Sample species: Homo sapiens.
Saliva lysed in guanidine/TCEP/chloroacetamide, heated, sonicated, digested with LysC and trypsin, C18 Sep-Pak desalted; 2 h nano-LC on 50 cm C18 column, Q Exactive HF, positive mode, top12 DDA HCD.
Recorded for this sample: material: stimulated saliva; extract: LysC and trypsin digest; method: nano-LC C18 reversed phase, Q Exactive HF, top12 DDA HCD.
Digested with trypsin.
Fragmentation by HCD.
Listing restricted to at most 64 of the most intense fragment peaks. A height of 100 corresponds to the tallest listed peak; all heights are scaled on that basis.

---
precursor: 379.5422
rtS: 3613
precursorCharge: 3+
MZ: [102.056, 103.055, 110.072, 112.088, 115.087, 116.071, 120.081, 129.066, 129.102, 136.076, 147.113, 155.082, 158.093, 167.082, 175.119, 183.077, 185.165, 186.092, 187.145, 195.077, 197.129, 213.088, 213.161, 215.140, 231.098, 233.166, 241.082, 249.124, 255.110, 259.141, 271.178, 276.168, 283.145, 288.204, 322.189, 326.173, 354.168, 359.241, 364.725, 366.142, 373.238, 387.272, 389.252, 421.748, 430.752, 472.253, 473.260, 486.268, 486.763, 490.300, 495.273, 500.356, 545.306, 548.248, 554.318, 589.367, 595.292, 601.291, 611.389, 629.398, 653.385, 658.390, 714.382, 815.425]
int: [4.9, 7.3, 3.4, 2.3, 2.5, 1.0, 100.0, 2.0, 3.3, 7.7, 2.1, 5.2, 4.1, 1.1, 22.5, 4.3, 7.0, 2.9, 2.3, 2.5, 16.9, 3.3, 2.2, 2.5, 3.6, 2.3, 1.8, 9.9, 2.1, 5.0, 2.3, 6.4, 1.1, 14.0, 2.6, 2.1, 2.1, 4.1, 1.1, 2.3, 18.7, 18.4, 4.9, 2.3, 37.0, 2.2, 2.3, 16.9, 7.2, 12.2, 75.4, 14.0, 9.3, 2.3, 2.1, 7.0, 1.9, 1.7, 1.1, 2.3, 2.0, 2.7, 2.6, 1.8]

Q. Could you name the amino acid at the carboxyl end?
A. Arginine [R].

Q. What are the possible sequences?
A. FQ[Deamidated]DRVTITR (firm, 99%)

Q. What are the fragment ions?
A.
120.081  imm. F
495.273  y8(2+)
430.752  y7(2+)
175.119  y1
373.238  y6(2+)
197.129  int(TI-18)
486.268  y8-18(2+)
490.300  y4
249.124  a2
486.763  y8-17(2+)
589.367  y5
276.168  y2
259.141  y2-17
389.252  y3
158.093  y1-17
215.140  int(TI)
187.145  int(TI-28)
421.748  y7-18(2+)
112.088  imm. R-17
548.248  b4
472.253  int(DRVT)
364.725  y6-17(2+)

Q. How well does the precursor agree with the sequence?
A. Theory gives m/z 379.5401; the error is then +5.4 ppm.

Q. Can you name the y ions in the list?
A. y1, y2, y3, y4, y5, y6, y7 and y8.

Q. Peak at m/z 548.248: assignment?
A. That's b4 at m/z 548.248, in other words the first 4 residues (FQDR), charge 1+.

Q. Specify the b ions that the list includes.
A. b4.